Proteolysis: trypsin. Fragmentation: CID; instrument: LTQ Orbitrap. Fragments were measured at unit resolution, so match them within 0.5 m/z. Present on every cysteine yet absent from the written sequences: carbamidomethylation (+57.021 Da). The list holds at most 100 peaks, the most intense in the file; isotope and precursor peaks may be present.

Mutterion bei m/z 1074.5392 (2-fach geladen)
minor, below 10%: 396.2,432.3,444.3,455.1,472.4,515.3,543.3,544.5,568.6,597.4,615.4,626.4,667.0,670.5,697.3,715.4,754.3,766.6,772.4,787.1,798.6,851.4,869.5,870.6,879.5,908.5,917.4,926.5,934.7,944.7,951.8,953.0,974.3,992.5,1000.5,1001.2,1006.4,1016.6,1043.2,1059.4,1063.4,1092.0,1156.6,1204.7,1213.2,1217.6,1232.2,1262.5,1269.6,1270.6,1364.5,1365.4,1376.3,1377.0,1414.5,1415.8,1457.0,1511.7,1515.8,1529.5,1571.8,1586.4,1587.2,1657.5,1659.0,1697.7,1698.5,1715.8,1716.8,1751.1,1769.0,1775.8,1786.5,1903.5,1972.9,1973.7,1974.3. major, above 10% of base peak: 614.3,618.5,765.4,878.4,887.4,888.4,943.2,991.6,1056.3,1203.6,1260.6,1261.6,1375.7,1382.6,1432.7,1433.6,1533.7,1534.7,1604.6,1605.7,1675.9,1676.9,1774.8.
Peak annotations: y14 1432.7, y16 1604.6, b12 1260.6, b15 1533.7, y6-H2O 597.4, y8-NH3 772.4, y11-H2O^2+ 543.3, y17-NH3 1715.8, b11-NH3 1156.6, b15-H2O 1515.8, a18 1774.8, b12 13C 1261.6, y14 13C 1433.6, b15 13C 1534.7, y16 13C 1605.7, y17-NH3 13C 1716.8
Candidate: SSLQQDGTVEQSVSSGLVNGR (confidence 0.35)